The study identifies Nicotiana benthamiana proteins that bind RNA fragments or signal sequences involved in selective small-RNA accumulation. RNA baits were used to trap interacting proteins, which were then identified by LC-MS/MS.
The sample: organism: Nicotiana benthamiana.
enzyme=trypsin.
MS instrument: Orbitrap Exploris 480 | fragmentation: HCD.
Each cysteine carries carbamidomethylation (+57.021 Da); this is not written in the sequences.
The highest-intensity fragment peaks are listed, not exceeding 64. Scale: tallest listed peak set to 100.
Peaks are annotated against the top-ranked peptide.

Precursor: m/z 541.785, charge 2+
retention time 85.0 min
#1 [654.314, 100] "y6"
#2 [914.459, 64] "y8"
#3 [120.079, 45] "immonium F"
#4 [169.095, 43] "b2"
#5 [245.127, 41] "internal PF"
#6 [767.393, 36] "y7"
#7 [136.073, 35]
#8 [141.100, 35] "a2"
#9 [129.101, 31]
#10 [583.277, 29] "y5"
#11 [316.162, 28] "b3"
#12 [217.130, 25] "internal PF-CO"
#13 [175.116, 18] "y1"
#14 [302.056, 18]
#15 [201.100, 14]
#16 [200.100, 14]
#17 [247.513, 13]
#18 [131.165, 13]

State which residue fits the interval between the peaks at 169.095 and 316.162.
It works out to 147.067, which fits phenylalanine (F) (residue mass 147.068).

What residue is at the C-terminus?
Arginine (R).

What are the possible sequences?
APFIASFSSR - 99%

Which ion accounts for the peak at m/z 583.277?
At m/z 583.277: y5, corresponding to the last 5 residues (SFSSR), charge 1+.

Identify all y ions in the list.
y1, y5, y6, y7 and y8.

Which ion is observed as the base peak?
m/z 654.314 is labelled y6, which refers to the last 6 residues (ASFSSR), charge 1+.